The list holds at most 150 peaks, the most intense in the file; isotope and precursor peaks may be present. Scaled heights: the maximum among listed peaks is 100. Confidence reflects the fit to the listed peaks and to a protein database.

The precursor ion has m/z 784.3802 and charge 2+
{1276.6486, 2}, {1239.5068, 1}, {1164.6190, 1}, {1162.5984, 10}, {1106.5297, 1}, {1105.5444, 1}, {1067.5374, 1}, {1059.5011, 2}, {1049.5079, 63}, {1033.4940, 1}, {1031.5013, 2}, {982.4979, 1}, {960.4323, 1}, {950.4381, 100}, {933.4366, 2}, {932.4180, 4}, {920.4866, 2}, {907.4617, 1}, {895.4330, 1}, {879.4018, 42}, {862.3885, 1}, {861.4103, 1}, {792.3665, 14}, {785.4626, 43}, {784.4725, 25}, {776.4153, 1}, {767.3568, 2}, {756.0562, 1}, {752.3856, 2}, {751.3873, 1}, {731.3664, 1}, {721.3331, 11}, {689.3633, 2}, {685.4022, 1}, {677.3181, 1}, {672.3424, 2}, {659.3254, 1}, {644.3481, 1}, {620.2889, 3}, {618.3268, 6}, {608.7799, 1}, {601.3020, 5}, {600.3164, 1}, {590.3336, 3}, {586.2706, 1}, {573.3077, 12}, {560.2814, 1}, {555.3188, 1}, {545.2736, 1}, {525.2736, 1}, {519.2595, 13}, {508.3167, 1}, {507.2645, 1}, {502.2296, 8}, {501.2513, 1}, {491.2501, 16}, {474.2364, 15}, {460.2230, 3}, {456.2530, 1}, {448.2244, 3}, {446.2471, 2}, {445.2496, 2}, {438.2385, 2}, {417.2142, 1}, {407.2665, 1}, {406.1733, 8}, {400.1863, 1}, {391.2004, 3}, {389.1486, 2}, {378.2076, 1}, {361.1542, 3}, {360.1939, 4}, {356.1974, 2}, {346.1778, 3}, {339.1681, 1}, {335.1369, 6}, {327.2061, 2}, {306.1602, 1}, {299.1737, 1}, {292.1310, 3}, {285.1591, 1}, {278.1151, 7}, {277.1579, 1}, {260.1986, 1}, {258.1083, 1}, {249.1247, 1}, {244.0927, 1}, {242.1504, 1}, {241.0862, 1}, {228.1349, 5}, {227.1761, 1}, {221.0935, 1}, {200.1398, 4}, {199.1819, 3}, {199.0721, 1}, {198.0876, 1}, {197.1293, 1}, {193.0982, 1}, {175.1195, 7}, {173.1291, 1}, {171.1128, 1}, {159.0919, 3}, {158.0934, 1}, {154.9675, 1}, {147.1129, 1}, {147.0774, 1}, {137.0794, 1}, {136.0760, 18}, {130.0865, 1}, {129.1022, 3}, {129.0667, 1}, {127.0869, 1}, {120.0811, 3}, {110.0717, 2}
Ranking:
* AGYNLVASATEGQMR [0.99]
Backbone bonds with an ion: 11 of 14
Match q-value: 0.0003
Residues whose order the peaks leave open: A1-G2, E11-Q13
Explained peaks:
950.4381	y9+
1049.5079	y10+
879.4018	y8+
136.0760	imm(Y)
792.3665	y7+
519.2595	b5+
721.3331	y6+
1162.5984	y11+
502.2296	b5-NH3+
406.1733	b4+
175.1195	y1+
278.1151	internal YN
618.3268	b6+
335.1369	internal GYN
228.1349	internal NL
601.3020	b6-NH3+
200.1398	internal NL-CO
590.3336	a6+
620.2889	y5+
292.1310	b3+
391.2004	internal YNL
327.2061	internal NLV
672.3424	b7-NH3+
1031.5013	y10-H2O+
389.1486	b4-NH3+
689.3633	b7+
306.1602	y2+
137.0794	imm(Y) 13C
600.3164	b6-H2O+
158.0934	y1-NH3+
193.0982	internal GY-CO
501.2513	b5-H2O+
221.0935	internal GY
129.0667	b2+
171.1128	internal VA

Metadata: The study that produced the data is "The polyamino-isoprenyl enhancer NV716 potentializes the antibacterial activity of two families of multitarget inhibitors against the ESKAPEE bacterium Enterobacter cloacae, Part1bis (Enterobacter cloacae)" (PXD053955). The sample was prepared from Enterobacter cloacae. Experimental condition: strain: ATCC 23355; material: cell lysate; extract: streptavidin enrichment of click-labelled proteins. The peptides result from digestion with trypsin. MS instrument: Q Exactive Plus. Peaks come from MaxQuant's processed lists, in which most multiply charged fragments are given as 1+.